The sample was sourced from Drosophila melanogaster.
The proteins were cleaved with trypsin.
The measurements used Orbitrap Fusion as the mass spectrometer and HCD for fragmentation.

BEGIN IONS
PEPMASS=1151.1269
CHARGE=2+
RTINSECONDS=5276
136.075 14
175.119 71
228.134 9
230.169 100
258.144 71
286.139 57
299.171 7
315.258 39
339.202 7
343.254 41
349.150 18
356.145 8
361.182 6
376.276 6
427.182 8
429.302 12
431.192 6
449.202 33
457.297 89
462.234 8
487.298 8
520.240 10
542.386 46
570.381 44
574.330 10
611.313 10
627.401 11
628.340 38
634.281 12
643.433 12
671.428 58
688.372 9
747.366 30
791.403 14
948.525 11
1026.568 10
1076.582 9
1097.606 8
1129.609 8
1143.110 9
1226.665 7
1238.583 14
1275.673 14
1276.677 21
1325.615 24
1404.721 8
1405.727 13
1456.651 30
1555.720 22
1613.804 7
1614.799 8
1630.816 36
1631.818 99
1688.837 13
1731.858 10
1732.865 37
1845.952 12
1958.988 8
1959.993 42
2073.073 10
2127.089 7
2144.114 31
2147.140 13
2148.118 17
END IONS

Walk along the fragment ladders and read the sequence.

Precursor m/z 1151.1269 at 2+ works out to 2300.239 Da neutral mass.

The y series goes from the C-terminus, and its starting value is water plus a proton (19.018):
y1 175.119: +156.101 = R
y? 487.298: +312.179 = a gap, not read here
y? 574.330: +87.032 = S
y? 688.372: +114.042 = N
y? 948.525: +260.153 = possibly F + L/I
y? 1076.582: +128.057 = Q
y? 1275.673: +199.091 = possibly A + Q
y? 1404.721: +129.048 = E
y? 1630.816: +226.095 = possibly E + P
y? 1731.858: +101.042 = T
y? 1958.988: +227.130 = possibly A + R, or L/I + N, or Q + V
MH+ - last y ion: 342.26 = L/I with the terminal +229.16

b ladder, read from the N-terminal end, beginning with a proton (1.007):
b1 343.254: +342.247 = L/I with the terminal +229.16
b2 457.297: +114.043 = N
b3 570.381: +113.084 = L/I
b4 671.428: +101.047 = T
b? 1026.568: +355.140 = a gap, not read here
b? 1097.606: +71.038 = A

b 1097.606 plus y 1076.582 differs from the neutral mass plus two protons by 128.07 = Q

Result: [TMT6plex]-LNLT(226.095 Da)EAQQ(260.153 Da)NS(312.179 Da)R, incomplete where a mass is shown. Any L could be I.

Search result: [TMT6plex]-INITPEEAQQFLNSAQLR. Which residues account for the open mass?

226.095: PE, 226.095 by calculation
260.153: FL, 260.152 by calculation
312.179: AQL, 312.180 by calculation
Total: 2300.233 Da calculated, 2300.239 Da from the precursor.

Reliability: almost certain
Fragment ions:
230.169  cleaved tag
457.297  b2
175.119  y1
671.428  b4
542.386  a3
570.381  b3
343.254  b1
315.258  a1
1630.816  y14
1276.677  y11 M+1
1275.673  y11
1405.727  y12 M+1
429.302  a2
643.433  a4
948.525  y8
1731.858  y15
1026.568  b7
574.330  y5
1076.582  y9
688.372  y6
427.182  int PEEA
1404.721  y12
487.298  y4
356.145  int PEE
1958.988  y17
1097.606  b8
462.234  int FLNS